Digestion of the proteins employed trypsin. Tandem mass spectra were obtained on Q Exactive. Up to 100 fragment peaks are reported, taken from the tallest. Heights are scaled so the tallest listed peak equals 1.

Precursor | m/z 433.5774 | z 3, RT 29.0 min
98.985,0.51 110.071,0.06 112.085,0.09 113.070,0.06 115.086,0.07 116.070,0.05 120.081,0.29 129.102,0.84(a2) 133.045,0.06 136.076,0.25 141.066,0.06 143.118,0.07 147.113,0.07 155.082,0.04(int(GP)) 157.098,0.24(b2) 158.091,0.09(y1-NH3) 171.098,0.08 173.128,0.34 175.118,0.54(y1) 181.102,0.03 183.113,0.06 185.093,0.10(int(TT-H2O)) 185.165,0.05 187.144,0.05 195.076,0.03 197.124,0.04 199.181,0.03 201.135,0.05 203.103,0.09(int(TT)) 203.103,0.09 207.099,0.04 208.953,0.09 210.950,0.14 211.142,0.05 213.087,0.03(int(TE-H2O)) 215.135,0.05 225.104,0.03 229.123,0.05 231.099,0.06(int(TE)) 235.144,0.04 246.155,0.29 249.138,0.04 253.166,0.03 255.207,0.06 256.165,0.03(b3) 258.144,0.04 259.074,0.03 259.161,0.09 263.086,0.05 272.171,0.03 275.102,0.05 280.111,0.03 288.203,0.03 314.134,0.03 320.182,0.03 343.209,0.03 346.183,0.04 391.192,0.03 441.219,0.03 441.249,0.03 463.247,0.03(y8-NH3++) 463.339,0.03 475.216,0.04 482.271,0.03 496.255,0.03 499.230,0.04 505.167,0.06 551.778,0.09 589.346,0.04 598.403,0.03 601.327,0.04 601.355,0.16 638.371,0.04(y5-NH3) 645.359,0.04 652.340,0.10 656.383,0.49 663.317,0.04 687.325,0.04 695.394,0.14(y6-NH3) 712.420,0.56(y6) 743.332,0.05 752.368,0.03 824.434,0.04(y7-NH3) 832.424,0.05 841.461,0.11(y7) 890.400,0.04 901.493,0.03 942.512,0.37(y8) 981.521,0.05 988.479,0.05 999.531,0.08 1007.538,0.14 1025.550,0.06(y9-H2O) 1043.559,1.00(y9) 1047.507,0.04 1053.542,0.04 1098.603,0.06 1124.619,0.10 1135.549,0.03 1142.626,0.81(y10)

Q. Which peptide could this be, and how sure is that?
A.
1. GVVTTEGPNLRR | 0.99

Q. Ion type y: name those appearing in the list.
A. y1, y6, y7, y8, y9 and y10.

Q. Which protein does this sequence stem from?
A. ACT domain-containing protein (LOC112292706, A0A2K1JCN7, Physcomitrium patens), residues 141 to 152.